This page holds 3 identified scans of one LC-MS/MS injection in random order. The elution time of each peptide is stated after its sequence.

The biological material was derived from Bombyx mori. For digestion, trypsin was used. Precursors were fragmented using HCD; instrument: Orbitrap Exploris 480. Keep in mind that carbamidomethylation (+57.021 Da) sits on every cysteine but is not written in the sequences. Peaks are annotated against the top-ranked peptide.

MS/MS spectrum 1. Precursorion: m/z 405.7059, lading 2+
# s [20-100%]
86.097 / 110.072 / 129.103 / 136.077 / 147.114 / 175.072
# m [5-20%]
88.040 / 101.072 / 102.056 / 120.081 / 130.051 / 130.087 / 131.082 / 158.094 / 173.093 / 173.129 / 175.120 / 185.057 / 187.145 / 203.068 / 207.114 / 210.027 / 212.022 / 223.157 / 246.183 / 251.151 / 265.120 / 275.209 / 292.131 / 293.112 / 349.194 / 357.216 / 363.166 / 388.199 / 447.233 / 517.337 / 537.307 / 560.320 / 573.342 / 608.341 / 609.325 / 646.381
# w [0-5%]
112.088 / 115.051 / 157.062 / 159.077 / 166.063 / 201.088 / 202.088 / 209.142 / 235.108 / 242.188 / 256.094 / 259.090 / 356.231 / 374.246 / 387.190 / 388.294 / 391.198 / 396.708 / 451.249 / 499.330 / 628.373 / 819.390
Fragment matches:
88.04  a1
101.07  immonium Q
129.10  y1-18
130.09  y1-17
136.08  immonium Y
147.11  y1
175.07  a2
185.06  b2-18
203.07  b2
246.18  y2
256.09  b3-18
356.23  y3-18
357.22  y3-17
363.17  int. AYQ
374.25  y3
391.20  int. YQV
537.31  y4
608.34  y5
Likeliest peptide: DSAYQVK 99%
tR = 27.6 min

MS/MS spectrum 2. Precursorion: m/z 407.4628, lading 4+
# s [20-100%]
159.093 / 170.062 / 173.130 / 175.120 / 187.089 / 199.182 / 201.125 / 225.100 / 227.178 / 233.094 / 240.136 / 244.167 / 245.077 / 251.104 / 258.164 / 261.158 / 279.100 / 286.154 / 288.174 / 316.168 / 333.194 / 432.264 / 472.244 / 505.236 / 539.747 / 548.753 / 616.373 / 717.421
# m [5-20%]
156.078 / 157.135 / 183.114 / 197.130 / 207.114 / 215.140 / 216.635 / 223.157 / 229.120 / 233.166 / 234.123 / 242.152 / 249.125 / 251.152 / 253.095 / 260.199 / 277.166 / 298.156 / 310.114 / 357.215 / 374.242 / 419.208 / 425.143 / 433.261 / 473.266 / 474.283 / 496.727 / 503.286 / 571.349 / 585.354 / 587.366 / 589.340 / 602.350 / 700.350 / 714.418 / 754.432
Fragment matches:
159.09  immonium W
216.64  y3^2
240.14  b2-18
310.11  int. N(deam)HG
316.17  y2-17
333.19  y2
357.22  b3
419.21  b7^2
425.14  int. N(deam)HGD
432.26  y3
472.24  b4
496.73  b9-17^2
505.24  b9^2
539.75  b10-18^2
548.75  b10^2
700.35  b6
Likeliest peptide: KEVDIN(deam)HGDSVVWK 95%
tR = 57.5 min

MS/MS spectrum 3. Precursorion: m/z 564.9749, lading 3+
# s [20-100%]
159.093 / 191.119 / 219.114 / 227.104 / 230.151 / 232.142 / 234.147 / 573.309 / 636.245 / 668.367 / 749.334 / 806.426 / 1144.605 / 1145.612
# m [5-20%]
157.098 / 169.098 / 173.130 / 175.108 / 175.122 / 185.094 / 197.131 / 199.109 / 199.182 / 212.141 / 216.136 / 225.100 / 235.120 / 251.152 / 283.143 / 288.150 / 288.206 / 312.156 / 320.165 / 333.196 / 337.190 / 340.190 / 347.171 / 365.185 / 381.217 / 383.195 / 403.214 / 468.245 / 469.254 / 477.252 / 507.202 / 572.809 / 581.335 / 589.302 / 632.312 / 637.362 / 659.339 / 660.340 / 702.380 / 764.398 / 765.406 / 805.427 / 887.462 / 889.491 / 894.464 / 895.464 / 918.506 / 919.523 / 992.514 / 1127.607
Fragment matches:
191.12  a2
216.14  y2-18
219.11  b2
234.15  y2
320.17  b3
340.19  int. PEI
381.22  y3
403.21  y7^2
468.25  y4
477.25  int. PEIH
572.81  y10^2
581.34  y5
668.37  y6
805.43  y7
918.51  y8
1144.61  y10
Likeliest peptide: FATTKPEIHSLSFSK 99%
tR = 74.8 min